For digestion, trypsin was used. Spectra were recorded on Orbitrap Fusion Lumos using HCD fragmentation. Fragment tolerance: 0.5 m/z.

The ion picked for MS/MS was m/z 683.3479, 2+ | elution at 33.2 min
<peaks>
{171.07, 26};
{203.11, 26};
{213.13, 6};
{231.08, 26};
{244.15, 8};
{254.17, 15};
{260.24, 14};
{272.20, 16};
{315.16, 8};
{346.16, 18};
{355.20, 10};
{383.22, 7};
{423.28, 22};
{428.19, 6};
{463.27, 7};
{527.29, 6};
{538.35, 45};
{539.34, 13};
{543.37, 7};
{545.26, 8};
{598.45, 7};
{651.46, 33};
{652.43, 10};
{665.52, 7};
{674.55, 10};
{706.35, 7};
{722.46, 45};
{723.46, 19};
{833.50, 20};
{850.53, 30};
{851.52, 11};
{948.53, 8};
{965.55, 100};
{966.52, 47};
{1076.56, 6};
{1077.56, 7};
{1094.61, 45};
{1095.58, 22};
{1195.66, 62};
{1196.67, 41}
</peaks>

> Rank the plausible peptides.
  GITEDQAIDYIK (confidence 99%)

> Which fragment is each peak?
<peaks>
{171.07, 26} [b2];
{203.11, 26} [unknown];
{213.13, 6} [unknown];
{231.08, 26} [unknown];
{244.15, 8} [a3];
{254.17, 15} [b3-H2O];
{260.24, 14} [y2];
{272.20, 16} [b3];
{315.16, 8} [unknown];
{346.16, 18} [unknown];
{355.20, 10} [unknown];
{383.22, 7} [b4-H2O];
{423.28, 22} [y3];
{428.19, 6} [unknown];
{463.27, 7} [unknown];
{527.29, 6} [unknown];
{538.35, 45} [y4];
{539.34, 13} [y4 isotope];
{543.37, 7} [unknown];
{545.26, 8} [unknown];
{598.45, 7} [y10++];
{651.46, 33} [y5];
{652.43, 10} [y5 isotope];
{665.52, 7} [unknown];
{674.55, 10} [precursor-H2O++];
{706.35, 7} [unknown];
{722.46, 45} [y6];
{723.46, 19} [y6 isotope];
{833.50, 20} [y7-NH3];
{850.53, 30} [y7];
{851.52, 11} [y7 isotope];
{948.53, 8} [y8-NH3];
{965.55, 100} [y8];
{966.52, 47} [y8 isotope];
{1076.56, 6} [y9-H2O];
{1077.56, 7} [y9-NH3];
{1094.61, 45} [y9];
{1095.58, 22} [y9 isotope];
{1195.66, 62} [y10];
{1196.67, 41} [y10 isotope]
</peaks>

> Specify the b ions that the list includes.
b2 and b3.

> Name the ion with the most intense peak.
The ion at m/z 965.55 is y8, corresponding to the last 8 residues (DQAIDYIK), charge 1+.

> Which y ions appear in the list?
y2, y3, y4, y5, y6, y7, y8, y9 and y10.